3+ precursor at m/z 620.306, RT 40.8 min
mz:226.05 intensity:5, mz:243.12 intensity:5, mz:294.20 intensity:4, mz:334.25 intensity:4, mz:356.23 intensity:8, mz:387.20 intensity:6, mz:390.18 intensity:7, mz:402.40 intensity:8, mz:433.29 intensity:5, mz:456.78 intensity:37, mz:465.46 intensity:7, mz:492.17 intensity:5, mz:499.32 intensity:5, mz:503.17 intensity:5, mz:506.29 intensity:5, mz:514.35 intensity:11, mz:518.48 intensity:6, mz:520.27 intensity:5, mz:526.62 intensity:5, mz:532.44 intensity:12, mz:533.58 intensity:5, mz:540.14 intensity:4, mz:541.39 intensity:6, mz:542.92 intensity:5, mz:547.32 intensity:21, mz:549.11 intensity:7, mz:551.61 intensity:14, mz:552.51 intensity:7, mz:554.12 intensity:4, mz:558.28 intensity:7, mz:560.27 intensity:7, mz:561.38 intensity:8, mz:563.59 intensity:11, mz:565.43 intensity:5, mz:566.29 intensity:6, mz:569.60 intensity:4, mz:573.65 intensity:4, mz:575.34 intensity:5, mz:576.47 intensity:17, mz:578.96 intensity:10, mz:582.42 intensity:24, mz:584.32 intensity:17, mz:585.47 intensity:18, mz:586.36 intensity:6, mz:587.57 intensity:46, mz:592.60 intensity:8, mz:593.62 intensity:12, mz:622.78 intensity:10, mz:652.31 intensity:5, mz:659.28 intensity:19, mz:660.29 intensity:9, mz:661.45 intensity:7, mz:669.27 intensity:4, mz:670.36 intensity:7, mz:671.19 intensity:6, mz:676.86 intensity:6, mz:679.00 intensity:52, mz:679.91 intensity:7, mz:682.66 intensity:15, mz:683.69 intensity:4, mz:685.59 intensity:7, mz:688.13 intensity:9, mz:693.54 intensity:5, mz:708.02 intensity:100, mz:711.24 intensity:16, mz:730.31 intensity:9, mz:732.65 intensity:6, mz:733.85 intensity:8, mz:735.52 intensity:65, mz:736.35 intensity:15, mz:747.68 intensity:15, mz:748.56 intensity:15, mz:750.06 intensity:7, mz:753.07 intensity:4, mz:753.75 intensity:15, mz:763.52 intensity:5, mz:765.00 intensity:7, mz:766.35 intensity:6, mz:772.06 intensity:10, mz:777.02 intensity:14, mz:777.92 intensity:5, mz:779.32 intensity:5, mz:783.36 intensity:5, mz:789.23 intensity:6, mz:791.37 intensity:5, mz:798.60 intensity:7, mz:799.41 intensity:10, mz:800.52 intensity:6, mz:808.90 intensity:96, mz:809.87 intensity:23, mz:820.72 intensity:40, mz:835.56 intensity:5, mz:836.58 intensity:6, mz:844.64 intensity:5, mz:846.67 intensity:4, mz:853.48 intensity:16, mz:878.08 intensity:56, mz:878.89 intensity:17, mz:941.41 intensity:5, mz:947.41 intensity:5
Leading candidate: NQM(+15.99)LISEDSRFEVFK
Confidence: confident, 99%
Modified residues: oxidation on M3
Formula: C81H127N21O27S
Calculated monoisotopic mass: 1857.8931 Da
Backbone bonds with an ion: 10 of 14
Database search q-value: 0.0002
Taxon: Homo sapiens
Observed mass: 1857.896 Da
Explained peaks: 243.12: b2, 294.20: y2, 390.18: b3, 456.78: y7 2+, 503.17: b4, 514.35: y8 2+, 578.96: y9 2+, 582.42: y14 3+, 622.78: y10 2+, 679.00: y11 2+, 733.85: b12 2+, 735.52: y12 2+, 808.90: y13 2+, 947.41: b8

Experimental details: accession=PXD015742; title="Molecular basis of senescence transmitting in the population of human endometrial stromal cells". Sample origin: Homo sapiens. The sample: strain: endometrial stromal cells from menstrual blood; material: conditioned medium (secretome); treatment: sublethal H2O2 oxidative stress (senescent); time: 7 days after oxidative stress; medium: serum-free DMEM/F12, 16 h conditioning. The digestion used trypsin. Spectra from LTQ Orbitrap Velos. Fragment masses are of low resolution, good to about 0.5 m/z.